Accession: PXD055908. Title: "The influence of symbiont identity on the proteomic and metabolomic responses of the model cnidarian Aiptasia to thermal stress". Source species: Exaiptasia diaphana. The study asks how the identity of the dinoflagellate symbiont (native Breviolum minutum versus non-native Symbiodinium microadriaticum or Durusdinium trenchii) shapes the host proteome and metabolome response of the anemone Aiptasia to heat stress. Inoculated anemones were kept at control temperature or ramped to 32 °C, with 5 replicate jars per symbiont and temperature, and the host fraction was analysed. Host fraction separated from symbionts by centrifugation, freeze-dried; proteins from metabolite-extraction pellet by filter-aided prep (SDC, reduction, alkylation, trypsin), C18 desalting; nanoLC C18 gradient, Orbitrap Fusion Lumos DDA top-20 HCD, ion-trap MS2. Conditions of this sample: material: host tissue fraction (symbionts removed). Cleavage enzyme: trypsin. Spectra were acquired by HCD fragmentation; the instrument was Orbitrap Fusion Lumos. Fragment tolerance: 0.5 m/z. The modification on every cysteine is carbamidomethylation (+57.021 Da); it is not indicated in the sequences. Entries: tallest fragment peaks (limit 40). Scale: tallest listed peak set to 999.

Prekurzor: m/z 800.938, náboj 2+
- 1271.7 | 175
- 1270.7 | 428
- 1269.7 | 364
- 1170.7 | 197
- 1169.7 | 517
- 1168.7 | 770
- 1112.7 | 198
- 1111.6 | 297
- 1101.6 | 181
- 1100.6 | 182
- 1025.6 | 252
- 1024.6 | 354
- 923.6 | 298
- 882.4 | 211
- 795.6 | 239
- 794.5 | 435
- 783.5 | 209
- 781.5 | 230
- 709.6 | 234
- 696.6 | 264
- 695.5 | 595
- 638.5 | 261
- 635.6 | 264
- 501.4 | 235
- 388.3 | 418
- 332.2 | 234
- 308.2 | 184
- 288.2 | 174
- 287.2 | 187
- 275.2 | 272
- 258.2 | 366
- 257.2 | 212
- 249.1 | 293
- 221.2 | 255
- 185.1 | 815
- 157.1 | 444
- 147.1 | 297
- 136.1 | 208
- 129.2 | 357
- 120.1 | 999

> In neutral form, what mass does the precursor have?
The m/z less the proton mass (1.00728), all multiplied by 2, is 1599.861 Da.

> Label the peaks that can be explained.
- 147.1: y1
- 275.2: y2
- 388.3: y3
- 501.4: y4
- 638.5: y5
- 695.5: y6
- 794.5: y7
- 923.6: y8
- 1024.6: y9
- 1111.6: y10
- 1168.7: y11
- 1269.7: y12
- 635.6: y12(2+)
- 185.1: b2
- 332.2: b3
- 1100.6: b11
- 129.2: y1-H2O
- 257.2: y2-H2O
- 258.2: y2-NH3
- 157.1: a2
- 120.1: immonium F
- 696.6: y6 iso1
- 795.6: y7 iso1
- 1025.6: y9 iso1
- 1112.7: y10 iso1
- 1169.7: y11 iso1

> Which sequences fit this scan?
IAFTGSTEVGHIIQK
Match confidence: firm, 99%
Other possibilities: n/a

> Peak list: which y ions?
y1, y2, y3, y4, y5, y6, y7, y8, y9, y10, y11 and y12.

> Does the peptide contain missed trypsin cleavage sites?
None.